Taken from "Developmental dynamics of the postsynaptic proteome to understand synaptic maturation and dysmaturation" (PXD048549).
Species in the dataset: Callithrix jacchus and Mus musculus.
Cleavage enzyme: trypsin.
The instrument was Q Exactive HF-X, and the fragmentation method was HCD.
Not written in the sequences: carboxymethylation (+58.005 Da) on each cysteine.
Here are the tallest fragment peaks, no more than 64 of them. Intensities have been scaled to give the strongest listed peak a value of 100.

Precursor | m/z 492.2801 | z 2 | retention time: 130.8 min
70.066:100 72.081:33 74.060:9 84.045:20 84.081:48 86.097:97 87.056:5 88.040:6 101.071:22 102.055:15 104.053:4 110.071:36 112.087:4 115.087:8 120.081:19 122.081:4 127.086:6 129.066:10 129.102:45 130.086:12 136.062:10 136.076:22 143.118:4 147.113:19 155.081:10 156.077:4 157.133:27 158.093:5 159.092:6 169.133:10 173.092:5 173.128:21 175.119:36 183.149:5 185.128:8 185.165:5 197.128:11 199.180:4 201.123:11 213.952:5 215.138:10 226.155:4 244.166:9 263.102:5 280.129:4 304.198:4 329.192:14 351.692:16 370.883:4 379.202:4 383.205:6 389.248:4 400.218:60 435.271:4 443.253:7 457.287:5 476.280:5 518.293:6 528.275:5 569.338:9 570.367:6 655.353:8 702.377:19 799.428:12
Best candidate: AIPPESLTR - probable, 95%
Modifications: none
Chemical formula: C43H74N12O14
Calculated monoisotopic mass: 982.5447 Da
Bonds covered: 5 of 8
Neutral mass: 982.546 Da
Fragment assignments:
immonium P	70.066
immonium T	74.060
immonium E-H2O	84.045
immonium L/I	86.097
immonium E	102.055
immonium R-NH3	112.087
a2	157.133
y1-NH3	158.093
internal SL-CO	173.128
y1	175.119
b2	185.128
internal LT-H2O	197.128
internal SL	201.123
internal LT	215.138
y6^2	351.692
y3	389.248
y7^2	400.218
y4	476.280
y6	702.377
y7	799.428